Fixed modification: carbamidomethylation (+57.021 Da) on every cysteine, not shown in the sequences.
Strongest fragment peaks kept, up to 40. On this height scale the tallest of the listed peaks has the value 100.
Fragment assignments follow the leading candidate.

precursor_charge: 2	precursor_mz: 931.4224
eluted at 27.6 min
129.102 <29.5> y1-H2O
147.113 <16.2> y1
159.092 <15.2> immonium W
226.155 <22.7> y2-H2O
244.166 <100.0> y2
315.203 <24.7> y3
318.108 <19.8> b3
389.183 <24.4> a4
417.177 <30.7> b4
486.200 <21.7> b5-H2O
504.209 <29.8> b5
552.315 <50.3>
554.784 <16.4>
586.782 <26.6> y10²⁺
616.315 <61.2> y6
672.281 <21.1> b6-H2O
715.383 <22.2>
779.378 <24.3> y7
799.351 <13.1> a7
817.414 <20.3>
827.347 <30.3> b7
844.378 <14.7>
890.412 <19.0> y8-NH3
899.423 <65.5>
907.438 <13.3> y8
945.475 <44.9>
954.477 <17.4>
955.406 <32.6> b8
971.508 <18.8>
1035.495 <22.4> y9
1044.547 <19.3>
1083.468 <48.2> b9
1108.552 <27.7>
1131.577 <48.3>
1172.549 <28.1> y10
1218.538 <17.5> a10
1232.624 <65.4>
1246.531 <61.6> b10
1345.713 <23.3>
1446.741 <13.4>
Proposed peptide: YN[Ammonia-loss]GVSWHQQYP[Oxidation]GMAPK (0.60); alternatively YN[Ammonia-loss]GVSWHQQYPGM[Oxidation]APK (0.15)

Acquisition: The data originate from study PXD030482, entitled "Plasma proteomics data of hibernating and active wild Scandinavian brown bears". The sample material stems from Ursus arctos arctos. The sample: material: blood plasma (EDTA); extract: 50K MWCO filter permeate. The protein sample was treated with trypsin for digestion. The spectra come from Q Exactive HF, and fragmentation was by HCD.